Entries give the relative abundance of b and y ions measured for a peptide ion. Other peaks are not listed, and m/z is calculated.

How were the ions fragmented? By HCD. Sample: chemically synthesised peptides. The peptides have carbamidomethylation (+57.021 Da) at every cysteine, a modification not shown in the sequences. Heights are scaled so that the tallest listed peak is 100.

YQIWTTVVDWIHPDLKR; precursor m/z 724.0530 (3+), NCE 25
1278.70/5.0 y10,
1179.63/3.0 y9,
1064.60/3.0 y8,
1004.04/1.0 y16 2+,
940.01/100.0 y15 2+,
883.47/85.0 y14 2+,
878.52/3.0 y7,
790.43/44.0 y13 2+,
765.44/9.0 y6,
739.91/18.0 y12 2+,
692.34/2.0 b5,
689.39/8.0 y11 2+,
639.85/9.0 y10 2+,
628.38/10.0 y5,
591.29/3.0 b4,
590.32/2.0 y9 2+,
532.80/3.0 y8 2+,
416.30/3.0 y3,
405.21/15.0 b3,
292.13/62.0 b2,
175.12/3.0 y1

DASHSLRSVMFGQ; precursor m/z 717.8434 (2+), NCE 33
1288.61/7.0 b12,
1248.62/2.0 y11,
1231.59/6.0 b11,
1161.58/5.0 y10,
1084.52/17.0 b10,
1024.52/25.0 y9,
953.48/12.0 b9,
937.49/10.0 y8,
854.41/4.0 b8,
824.41/6.0 y7,
767.38/5.0 b7,
644.81/7.0 b12 2+,
624.81/3.0 y11 2+,
616.30/12.0 b11 2+,
542.76/26.0 b10 2+,
498.19/5.0 b5,
482.21/4.0 y4,
477.24/30.0 b9 2+,
427.71/13.0 b8 2+,
411.16/6.0 b4,
351.17/13.0 y3,
274.10/2.0 b3,
204.10/35.0 y2,
187.07/27.0 b2,
147.08/100.0 y1

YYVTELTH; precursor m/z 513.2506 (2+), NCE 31
862.43/25.0 y7,
699.37/100.0 y6,
600.30/76.0 y5,
499.25/20.0 y4,
426.20/2.0 b3,
370.21/26.0 y3,
327.13/64.0 b2,
257.12/70.0 y2,
156.08/80.0 y1